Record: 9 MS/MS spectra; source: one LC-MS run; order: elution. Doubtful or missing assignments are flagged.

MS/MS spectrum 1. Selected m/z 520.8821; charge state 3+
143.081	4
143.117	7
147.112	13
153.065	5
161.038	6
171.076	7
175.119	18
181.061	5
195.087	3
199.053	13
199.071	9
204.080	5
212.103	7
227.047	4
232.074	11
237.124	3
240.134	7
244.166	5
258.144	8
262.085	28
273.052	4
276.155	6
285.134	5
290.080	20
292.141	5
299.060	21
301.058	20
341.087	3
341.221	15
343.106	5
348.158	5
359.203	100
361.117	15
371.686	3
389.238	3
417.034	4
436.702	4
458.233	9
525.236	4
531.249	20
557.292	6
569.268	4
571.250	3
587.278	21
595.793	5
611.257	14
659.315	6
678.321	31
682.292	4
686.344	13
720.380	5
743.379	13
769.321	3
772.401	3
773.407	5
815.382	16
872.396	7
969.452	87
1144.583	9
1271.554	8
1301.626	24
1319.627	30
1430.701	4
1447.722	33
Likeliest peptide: C[Carbamidomethyl]EAC[Carbamidomethyl]APGHFGDPSR (confidence 0.99)
Precursor mass error: -0.0 ppm
Matched intensity: 51%
Order not fixed by the main ion series: C1-E2, C4-A5, G10-D11, P12-S13
Fragment matches:
175.12	y1
359.20	y3
531.25	y5
678.32	y6
815.38	y7
872.40	y8
436.70	y8++
969.45	y9
1271.55	y12
290.08	b2
361.12	b3
343.11	b3-H2O
262.09	a2
195.09	int. GH
204.08	int. AC[Carbamidomethyl]-CO
232.07	int. AC[Carbamidomethyl]
285.13	int. HF
292.14	int. PGH
611.26	int. PGHFGD

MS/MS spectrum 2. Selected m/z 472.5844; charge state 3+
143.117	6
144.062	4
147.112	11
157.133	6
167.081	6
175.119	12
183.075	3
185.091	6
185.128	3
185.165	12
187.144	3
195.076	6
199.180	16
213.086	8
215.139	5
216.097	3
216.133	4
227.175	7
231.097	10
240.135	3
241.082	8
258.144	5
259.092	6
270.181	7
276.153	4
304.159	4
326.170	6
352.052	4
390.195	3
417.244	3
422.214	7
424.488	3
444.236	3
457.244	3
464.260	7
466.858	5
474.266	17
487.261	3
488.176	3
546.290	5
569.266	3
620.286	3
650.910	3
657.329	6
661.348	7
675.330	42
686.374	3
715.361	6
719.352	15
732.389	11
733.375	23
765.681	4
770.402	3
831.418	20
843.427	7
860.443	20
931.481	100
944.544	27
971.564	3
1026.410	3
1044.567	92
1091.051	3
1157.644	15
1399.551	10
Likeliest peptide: EEILAQAK[Methyl]ENEK (confidence 0.70); or EEILAQAKE[Methyl]NEK (confidence 0.15)
Fragment matches under the best match:
147.11	y1
276.15	y2
390.20	y3
661.35	y5
732.39	y6
860.44	y7
931.48	y8
1044.57	y9
1157.64	y10
259.09	b2
258.14	y2-H2O
715.36	y6-NH3
843.43	y7-NH3
422.21	y7-NH3++
457.24	y8-H2O++
241.08	b2-H2O
231.10	a2
157.13	int. LA-CO
185.13	int. LA
199.18	int. IL-CO
227.18	int. IL

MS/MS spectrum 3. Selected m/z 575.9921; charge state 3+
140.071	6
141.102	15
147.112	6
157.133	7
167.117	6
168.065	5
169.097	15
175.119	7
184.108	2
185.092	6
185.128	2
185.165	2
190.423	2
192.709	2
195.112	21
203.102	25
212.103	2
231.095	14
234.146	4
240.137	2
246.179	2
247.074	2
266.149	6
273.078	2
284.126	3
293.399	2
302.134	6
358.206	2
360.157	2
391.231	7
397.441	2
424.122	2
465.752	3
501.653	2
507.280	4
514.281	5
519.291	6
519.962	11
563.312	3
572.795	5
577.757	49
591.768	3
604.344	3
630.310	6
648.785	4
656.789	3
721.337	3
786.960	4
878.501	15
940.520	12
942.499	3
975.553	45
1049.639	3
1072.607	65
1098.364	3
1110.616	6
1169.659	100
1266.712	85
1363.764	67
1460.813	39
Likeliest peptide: APPPPPPPPPPPPR[Dimethyl]MR (confidence 0.80)
Fragment matches:
175.12	y1
391.23	y6++
878.50	y7
975.55	y8
1072.61	y9
1169.66	y10
1266.71	y11
1363.76	y12
1460.81	y13
519.96	y14+++
169.10	b2
266.15	b3
141.10	a2
167.12	int. PP-CO
195.11	int. PP

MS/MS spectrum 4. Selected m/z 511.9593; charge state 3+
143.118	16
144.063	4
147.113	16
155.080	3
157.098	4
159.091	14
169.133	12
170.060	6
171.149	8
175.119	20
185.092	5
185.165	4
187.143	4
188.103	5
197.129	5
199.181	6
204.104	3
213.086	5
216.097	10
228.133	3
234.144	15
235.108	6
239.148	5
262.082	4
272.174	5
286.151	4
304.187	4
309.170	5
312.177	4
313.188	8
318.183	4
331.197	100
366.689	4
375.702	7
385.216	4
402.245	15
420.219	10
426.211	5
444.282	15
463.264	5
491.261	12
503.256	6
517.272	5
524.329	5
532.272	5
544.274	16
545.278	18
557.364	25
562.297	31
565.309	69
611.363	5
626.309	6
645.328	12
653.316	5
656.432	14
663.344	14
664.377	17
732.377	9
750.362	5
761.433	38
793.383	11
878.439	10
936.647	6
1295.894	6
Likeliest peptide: GGK[Methyl]YAATSQVLLPSK (confidence 0.85)
Precursor mass error: -0.1 ppm
Matched intensity: 45%
Order not fixed by the main ion series: G1-Y4, S8-Q9
Fragment matches:
147.11	y1
234.14	y2
331.20	y3
444.28	y4
557.36	y5
656.43	y6
420.22	b4
491.26	b5
562.30	b6
663.34	b7
878.44	b9
313.19	y3-H2O
157.10	y3-H2O++
239.15	b3-H2O
645.33	b7-H2O
366.69	b8-H2O++
463.26	a5
185.09	int. PS
188.10	int. SQ-CO
216.10	int. SQ
228.13	int. QV
235.11	int. YA

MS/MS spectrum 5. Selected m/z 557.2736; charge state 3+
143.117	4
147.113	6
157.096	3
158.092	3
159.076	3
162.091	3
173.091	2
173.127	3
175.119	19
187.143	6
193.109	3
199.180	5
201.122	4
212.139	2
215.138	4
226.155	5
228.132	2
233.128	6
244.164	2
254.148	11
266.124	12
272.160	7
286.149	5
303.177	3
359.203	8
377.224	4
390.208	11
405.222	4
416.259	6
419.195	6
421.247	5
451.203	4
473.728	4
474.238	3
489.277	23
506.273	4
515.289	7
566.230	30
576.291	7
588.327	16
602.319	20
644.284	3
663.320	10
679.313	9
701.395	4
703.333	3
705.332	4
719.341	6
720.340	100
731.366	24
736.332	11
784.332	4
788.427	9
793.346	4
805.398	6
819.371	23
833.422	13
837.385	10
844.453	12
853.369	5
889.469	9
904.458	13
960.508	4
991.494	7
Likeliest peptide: AH[Carbamidomethyl]GQDLGTLGSC[Carbamidomethyl]LQR (confidence 0.40); or [Carbamidomethyl]-AHGQDLGTLGSC[Carbamidomethyl]LQR (confidence 0.35)
Fragment matches under the best match:
175.12	y1
303.18	y2
416.26	y3
576.29	y4
663.32	y5
720.34	y6
833.42	y7
991.49	y9
266.12	b2
451.20	b4
566.23	b5
679.31	b6
736.33	b7
837.39	b8
419.20	b8++
158.09	y1-NH3
286.15	y2-NH3
819.37	b8-H2O
159.08	int. GT
187.14	int. TL-CO
215.14	int. TL
254.15	int. LGT-H2O
272.16	int. LGT

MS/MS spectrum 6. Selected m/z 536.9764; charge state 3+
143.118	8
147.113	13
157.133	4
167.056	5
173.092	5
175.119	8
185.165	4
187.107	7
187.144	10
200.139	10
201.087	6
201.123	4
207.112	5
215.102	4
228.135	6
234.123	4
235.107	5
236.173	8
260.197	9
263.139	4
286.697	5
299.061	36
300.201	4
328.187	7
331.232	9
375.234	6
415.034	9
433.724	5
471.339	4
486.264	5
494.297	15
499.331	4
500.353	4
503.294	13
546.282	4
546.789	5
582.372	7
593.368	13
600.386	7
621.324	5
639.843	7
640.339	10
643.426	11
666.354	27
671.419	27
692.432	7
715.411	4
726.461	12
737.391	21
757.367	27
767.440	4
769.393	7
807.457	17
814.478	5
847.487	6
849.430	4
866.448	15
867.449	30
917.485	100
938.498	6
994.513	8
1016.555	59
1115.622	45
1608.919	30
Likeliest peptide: RK[Methyl]TVTAMDVVYALK (confidence 0.80); or R[Methyl]KTVTAMDVVYALK (confidence 0.05)
Fragment matches under the best match:
147.11	y1
260.20	y2
331.23	y3
494.30	y4
593.37	y5
692.43	y6
807.46	y7
938.50	y8
499.33	b4
600.39	b5
671.42	b6
917.49	b8
1016.56	b9
1115.62	b10
639.84	b11++
546.79	y10-H2O++
582.37	b5-H2O
666.35	b12-H2O++
471.34	a4
643.43	a6
1608.92	prec
173.09	int. TA
187.11	int. DV-CO
201.12	int. TV
207.11	int. YA-CO
215.10	int. DV
235.11	int. YA
263.14	int. VY

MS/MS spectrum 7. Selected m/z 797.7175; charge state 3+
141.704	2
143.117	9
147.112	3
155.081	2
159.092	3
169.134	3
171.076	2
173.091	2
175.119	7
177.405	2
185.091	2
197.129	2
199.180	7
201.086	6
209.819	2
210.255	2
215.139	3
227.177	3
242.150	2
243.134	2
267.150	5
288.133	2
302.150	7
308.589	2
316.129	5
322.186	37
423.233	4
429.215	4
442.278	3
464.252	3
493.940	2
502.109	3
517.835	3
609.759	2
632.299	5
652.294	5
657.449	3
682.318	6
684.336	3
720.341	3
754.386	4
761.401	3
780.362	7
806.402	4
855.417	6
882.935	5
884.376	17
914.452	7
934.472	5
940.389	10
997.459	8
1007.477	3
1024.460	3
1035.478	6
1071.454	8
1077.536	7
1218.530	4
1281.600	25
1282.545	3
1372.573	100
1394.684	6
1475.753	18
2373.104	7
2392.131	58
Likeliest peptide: unassigned

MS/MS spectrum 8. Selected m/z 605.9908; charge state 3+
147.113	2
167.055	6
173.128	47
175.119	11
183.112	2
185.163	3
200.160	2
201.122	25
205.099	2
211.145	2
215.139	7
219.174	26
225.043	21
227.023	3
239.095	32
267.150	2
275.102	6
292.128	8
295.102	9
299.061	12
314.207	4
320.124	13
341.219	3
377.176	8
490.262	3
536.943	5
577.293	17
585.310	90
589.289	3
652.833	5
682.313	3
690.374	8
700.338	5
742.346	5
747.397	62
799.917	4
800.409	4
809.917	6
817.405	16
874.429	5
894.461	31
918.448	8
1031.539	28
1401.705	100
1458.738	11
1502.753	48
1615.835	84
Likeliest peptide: SLLTPLNLEIDPNAQR + a sodium ion in place of a proton (+21.982 Da) (site open) (confidence 0.40)
Fragment matches:
175.12	y1
585.31	y5
700.34	y6
652.83	y11++
1401.71	y12
1502.75	y13
1615.84	y14
201.12	b2
314.21	b3
799.92	y14-NH3++
183.11	b2-H2O
173.13	a2
211.15	int. PL
215.14	int. LT
341.22	int. LNL

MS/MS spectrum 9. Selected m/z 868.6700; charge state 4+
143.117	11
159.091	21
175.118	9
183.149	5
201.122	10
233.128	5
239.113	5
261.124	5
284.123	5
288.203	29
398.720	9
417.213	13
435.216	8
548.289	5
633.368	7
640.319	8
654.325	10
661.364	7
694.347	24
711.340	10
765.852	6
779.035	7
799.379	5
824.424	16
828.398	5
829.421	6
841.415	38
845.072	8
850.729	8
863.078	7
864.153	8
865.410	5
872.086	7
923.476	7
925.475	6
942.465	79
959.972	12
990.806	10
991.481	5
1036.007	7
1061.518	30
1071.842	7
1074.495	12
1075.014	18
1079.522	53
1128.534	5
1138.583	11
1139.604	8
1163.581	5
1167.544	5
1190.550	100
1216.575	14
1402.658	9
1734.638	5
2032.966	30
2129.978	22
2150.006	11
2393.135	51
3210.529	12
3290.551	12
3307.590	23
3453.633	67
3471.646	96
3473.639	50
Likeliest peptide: YPIE[Methyl]HGIVTNWDDMEK[Methyl]IWHHTFYNELR (confidence 0.80)
Fragment matches:
175.12	y1
288.20	y2
694.35	y5
841.42	y6
942.47	y7
1079.52	y8
1216.58	y9
1402.66	y10
829.42	y12++
2032.97	y15
1074.50	y16++
1167.54	y17++
261.12	b2
654.33	b5
711.34	b6
824.42	b7
1138.58	b10
1128.53	b18++
2393.14	b19
1061.52	y8-H2O
2129.98	y16-H2O
3290.55	y26-H2O
233.13	a2
864.15	prec-H2O++++
3471.65	prec
201.12	int. VT
239.11	int. HT
661.36	int. PIE[Methyl]HGI
159.09	imm W

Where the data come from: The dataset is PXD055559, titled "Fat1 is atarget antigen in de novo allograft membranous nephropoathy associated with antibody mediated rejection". The sample originates from Homo sapiens. The protease here was trypsin. Note that the instrument was Q Exactive.